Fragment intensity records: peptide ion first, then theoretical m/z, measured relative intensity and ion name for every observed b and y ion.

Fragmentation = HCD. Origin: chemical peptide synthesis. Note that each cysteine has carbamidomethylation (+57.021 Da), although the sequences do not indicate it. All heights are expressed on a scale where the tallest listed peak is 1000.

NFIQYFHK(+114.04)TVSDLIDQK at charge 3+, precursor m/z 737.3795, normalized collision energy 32
147.113 <140> <y1> | 262.119 <830> <b2> | 275.171 <600> <y2> | 375.203 <480> <b3>
390.198 <490> <y3> | 503.282 <190> <y4> | 616.366 <230> <y5> | 666.325 <50> <b5>
699.373 <320> <y11 2+> | 731.393 <160> <y6> | 772.907 <240> <y12 2+> | 818.425 <540> <y7>
854.439 <450> <y13 2+> | 910.970 <190> <b14 2+> | 917.494 <200> <y8> | 918.468 <500> <y14 2+>
975.010 <1000> <y15 2+> | 1018.542 <360> <y9> | 1032.513 <50> <b16 2+> | 1048.544 <90> <y16 2+>
1260.679 <190> <y10> | 1397.738 <100> <y11>

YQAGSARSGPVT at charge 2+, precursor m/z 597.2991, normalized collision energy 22
120.066 <20> <y1> | 292.129 <620> <b2> | 316.187 <30> <y3> | 363.166 <160> <b3>
373.208 <10> <y4> | 420.188 <20> <b4> | 451.738 <10> <y10 2+> | 460.240 <20> <y5>
488.236 <30> <b10 2+> | 515.767 <80> <y11 2+> | 537.770 <350> <b11 2+> | 578.257 <10> <b6>
616.341 <30> <y6> | 687.378 <60> <y7> | 734.358 <30> <b7> | 774.410 <60> <y8>
821.390 <20> <b8> | 831.432 <290> <y9> | 878.411 <40> <b9> | 902.469 <1000> <y10>
1074.533 <20> <b11>

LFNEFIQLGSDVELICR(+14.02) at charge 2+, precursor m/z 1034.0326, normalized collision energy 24
349.165 <100> <y2> | 375.203 <40> <b3> | 462.249 <50> <y3> | 504.245 <130> <b4>
575.333 <50> <y4> | 651.314 <150> <b5> | 704.376 <100> <y5> | 764.398 <210> <b6>
892.456 <180> <b7> | 903.956 <30> <y15 2+> | 918.471 <90> <y7> | 1005.540 <480> <b8>
1062.525 <1000> <y9> | 1175.609 <390> <y10> | 1303.667 <430> <y11> | 1416.752 <240> <y12>
1563.820 <80> <y13> | 1718.900 <40> <b15>

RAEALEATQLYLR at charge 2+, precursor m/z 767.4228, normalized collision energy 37
175.119 <1000> <y1> | 228.146 <82> <b2> | 288.203 <123> <y2> | 335.680 <41> <b6 2+>
357.188 <274> <b3> | 371.198 <82> <b7 2+> | 421.722 <164> <b8 2+> | 428.225 <82> <b4>
451.266 <96> <y3> | 485.751 <55> <b9 2+> | 541.309 <151> <b5> | 542.293 <82> <b10 2+>
564.350 <82> <y4> | 670.352 <438> <b6> | 692.409 <68> <y5> | 741.389 <315> <b7>
793.457 <123> <y6> | 842.437 <205> <b8> | 864.494 <411> <y7> | 970.495 <548> <b9>
993.536 <247> <y8> | 1083.579 <329> <b10> | 1106.620 <205> <y9> | 1177.658 <356> <y10>
1246.643 <219> <b11> | 1306.700 <219> <y11> | 1359.727 <82> <b12> | 1377.737 <315> <y12>

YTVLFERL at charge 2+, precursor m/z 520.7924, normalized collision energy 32
132.102 <160> <y1> | 265.118 <270> <b2> | 288.203 <80> <y2> | 364.187 <40> <b3>
417.246 <110> <y3> | 564.314 <810> <y4> | 677.398 <940> <y5> | 776.466 <1000> <y6>
877.514 <350> <y7>

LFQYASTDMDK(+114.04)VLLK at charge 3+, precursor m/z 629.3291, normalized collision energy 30
147.113 <980> <y1> | 260.197 <730> <y2> | 261.160 <1000> <b2> | 373.281 <510> <y3>
389.218 <460> <b3> | 472.349 <450> <y4> | 588.818 <410> <y9 2+> | 623.319 <380> <b5>
632.334 <580> <y10 2+> | 667.853 <560> <y11 2+> | 714.487 <230> <y5> | 749.385 <700> <y12 2+>
813.414 <410> <y13 2+> | 829.514 <680> <y6> | 886.948 <470> <y14 2+> | 960.555 <590> <y7>
1075.582 <620> <y8> | 1176.629 <360> <y9> | 1263.661 <390> <y10> | 1334.698 <350> <y11>

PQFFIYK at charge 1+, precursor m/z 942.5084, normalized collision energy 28
147.113 <20> <y1> | 226.119 <460> <b2> | 310.176 <110> <y2> | 373.187 <590> <b3>
423.260 <90> <y3> | 520.255 <1000> <b4> | 570.329 <230> <y4> | 633.340 <540> <b5>
717.397 <320> <y5> | 796.403 <210> <b6> | 845.456 <50> <y6>

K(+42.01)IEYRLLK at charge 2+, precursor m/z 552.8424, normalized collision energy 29
147.113 <250> <y1> | 260.197 <70> <y2> | 284.197 <190> <b2> | 366.706 <120> <b5 2+>
373.281 <20> <y3> | 413.239 <100> <b3> | 423.248 <240> <b6 2+> | 467.790 <20> <y7 2+>
479.790 <40> <b7 2+> | 529.382 <80> <y4> | 692.445 <260> <y5> | 732.404 <80> <b5>
821.488 <1000> <y6> | 845.488 <230> <b6> | 934.572 <250> <y7> | 958.572 <420> <b7>

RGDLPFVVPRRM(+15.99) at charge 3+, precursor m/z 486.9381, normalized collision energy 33
166.053 <40> <y1> | 214.130 <10> <b2> | 270.150 <370> <b5 2+> | 288.158 <50> <y4 2+>
322.154 <30> <y2> | 329.157 <580> <b3> | 337.692 <30> <y5 2+> | 343.685 <60> <b6 2+>
387.226 <20> <y6 2+> | 393.219 <90> <b7 2+> | 442.241 <1000> <b4> | 442.753 <20> <b8 2+>
509.287 <80> <y8 2+> | 539.294 <30> <b5> | 565.829 <310> <y9 2+> | 569.330 <60> <b10 2+>
575.308 <90> <y4> | 623.342 <20> <y10 2+> | 647.381 <30> <b11 2+> | 651.853 <100> <y11 2+>
674.377 <20> <y5> | 686.362 <770> <b6> | 773.445 <20> <y6> | 785.430 <410> <b7>
884.499 <50> <b8>

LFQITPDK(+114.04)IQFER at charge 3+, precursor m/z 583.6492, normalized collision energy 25
175.119 <40> <y1> | 261.160 <320> <b2> | 290.148 <20> <y4 2+> | 304.162 <40> <y2>
346.690 <10> <y5 2+> | 389.218 <290> <b3> | 451.230 <180> <y3> | 467.759 <50> <y6 2+>
502.302 <50> <b4> | 525.272 <20> <y7 2+> | 529.287 <20> <b8 2+> | 573.799 <1000> <y8 2+>
579.289 <330> <y4> | 603.350 <80> <b5> | 624.323 <680> <y9 2+> | 680.865 <360> <y10 2+>
692.373 <120> <y5> | 744.894 <540> <y11 2+> | 818.428 <240> <y12 2+> | 934.510 <30> <y6>
1049.537 <20> <y7> | 1057.568 <30> <b8> | 1146.590 <200> <y8> | 1170.652 <10> <b9>
1247.638 <80> <y9> | 1360.722 <10> <y10>

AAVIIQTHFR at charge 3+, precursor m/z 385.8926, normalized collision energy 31
143.081 <280> <b2> | 175.119 <210> <y1> | 230.127 <30> <y3 2+> | 242.150 <170> <b3>
280.651 <40> <y4 2+> | 322.187 <150> <y2> | 344.680 <60> <y5 2+> | 355.234 <20> <b4>
401.222 <210> <y6 2+> | 457.764 <80> <y7 2+> | 459.246 <190> <y3> | 560.294 <710> <y4>
688.353 <1000> <y5> | 801.437 <810> <y6> | 914.521 <130> <y7>

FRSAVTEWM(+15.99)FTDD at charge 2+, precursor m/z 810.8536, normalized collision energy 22
249.072 <350> <y2> | 350.119 <720> <y3> | 462.246 <110> <b4> | 497.188 <810> <y4>
561.314 <910> <b5> | 562.763 <340> <b9 2+> | 636.298 <240> <b10 2+> | 644.223 <520> <y5>
662.362 <260> <b6> | 686.821 <800> <b11 2+> | 744.335 <790> <b12 2+> | 791.405 <750> <b7>
830.303 <530> <y6> | 959.345 <120> <y7> | 977.484 <630> <b8> | 1060.393 <290> <y8>
1124.519 <1000> <b9> | 1271.588 <670> <b10>

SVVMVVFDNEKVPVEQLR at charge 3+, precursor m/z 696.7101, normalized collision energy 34
175.119 <120> <y1> | 187.108 <430> <b2> | 286.176 <300> <b3> | 288.203 <10> <y2>
371.216 <70> <y6 2+> | 416.262 <50> <y3> | 417.217 <60> <b4> | 516.285 <30> <b5>
545.304 <60> <y4> | 606.341 <60> <y10 2+> | 644.373 <50> <y5> | 663.854 <70> <y11 2+>
737.388 <230> <y12 2+> | 741.425 <1000> <y6> | 786.923 <240> <y13 2+> | 836.457 <210> <y14 2+>
840.494 <250> <y7> | 900.964 <10> <b16 2+> | 901.977 <190> <y15 2+> | 951.511 <110> <y16 2+>
968.589 <160> <y8> | 1097.631 <50> <y9> | 1211.674 <80> <y10> | 1326.701 <80> <y11>
1473.770 <110> <y12>

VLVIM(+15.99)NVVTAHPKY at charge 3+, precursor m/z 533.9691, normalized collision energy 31
182.081 <770> <y1> | 213.160 <1000> <b2> | 272.648 <10> <y4 2+> | 310.176 <70> <y2>
312.228 <150> <b3> | 358.690 <20> <y6 2+> | 407.229 <630> <y3> | 408.224 <110> <y7 2+>
425.312 <30> <b4> | 457.758 <20> <y8 2+> | 514.780 <20> <y9 2+> | 544.288 <110> <y4>
588.298 <350> <y10 2+> | 615.325 <100> <y5> | 644.840 <300> <y11 2+> | 686.391 <130> <b6>
694.374 <270> <y12 2+> | 716.373 <380> <y6> | 750.916 <80> <y13 2+> | 785.459 <40> <b7>
815.441 <570> <y7> | 914.509 <70> <y8> | 1028.552 <170> <y9> | 1175.588 <80> <y10>